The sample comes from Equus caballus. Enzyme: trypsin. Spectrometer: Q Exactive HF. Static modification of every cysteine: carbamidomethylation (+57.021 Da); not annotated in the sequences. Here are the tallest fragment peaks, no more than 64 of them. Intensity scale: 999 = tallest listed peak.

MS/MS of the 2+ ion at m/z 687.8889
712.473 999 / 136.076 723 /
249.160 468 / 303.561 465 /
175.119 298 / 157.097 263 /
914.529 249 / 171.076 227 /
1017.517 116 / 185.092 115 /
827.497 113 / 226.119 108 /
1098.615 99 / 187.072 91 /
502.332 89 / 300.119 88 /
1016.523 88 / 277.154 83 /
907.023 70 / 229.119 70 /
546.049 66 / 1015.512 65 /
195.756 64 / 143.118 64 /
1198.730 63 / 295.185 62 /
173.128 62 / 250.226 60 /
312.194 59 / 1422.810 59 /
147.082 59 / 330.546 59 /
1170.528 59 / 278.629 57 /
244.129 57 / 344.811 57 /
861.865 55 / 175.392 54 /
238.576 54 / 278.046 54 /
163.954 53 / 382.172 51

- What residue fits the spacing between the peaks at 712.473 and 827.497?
  A residue mass of 115.027, that of aspartate (D), matches the observed gap of 115.024.

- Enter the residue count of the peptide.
  Its length is 12 residues.

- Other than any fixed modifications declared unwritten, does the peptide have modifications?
  No, none to report.

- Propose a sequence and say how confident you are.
  LYSPSDPLTLLR [0.99]

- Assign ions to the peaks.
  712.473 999 y6 / 136.076 723 imm. Y /
249.160 468 a2 / 303.561 465 ? /
175.119 298 y1 / 157.097 263 SP-CO internal /
914.529 249 y8 / 171.076 227 ? /
1017.517 116 ? / 185.092 115 SP internal /
827.497 113 y7 / 226.119 108 ? /
1098.615 99 y10 / 187.072 91 ? /
502.332 89 y4 / 300.119 88 PSD internal /
1016.523 88 ? / 277.154 83 b2 /
907.023 70 ? / 229.119 70 ? /
546.049 66 ? / 1015.512 65 ? /
195.756 64 ? / 143.118 64 ? /
1198.730 63 ? / 295.185 62 ? /
173.128 62 ? / 250.226 60 ? /
312.194 59 PLT internal / 1422.810 59 ? /
147.082 59 ? / 330.546 59 ? /
1170.528 59 ? / 278.629 57 ? /
244.129 57 ? / 344.811 57 ? /
861.865 55 ? / 175.392 54 ? /
238.576 54 ? / 278.046 54 ? /
163.954 53 ? / 382.172 51 ?

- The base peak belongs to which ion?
  For m/z 712.473, the assignment is y6: the last 6 residues (PLTLLR), charge 1+.

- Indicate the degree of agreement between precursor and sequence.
  The m/z calculates to 687.8850, so the error is +5.7 ppm.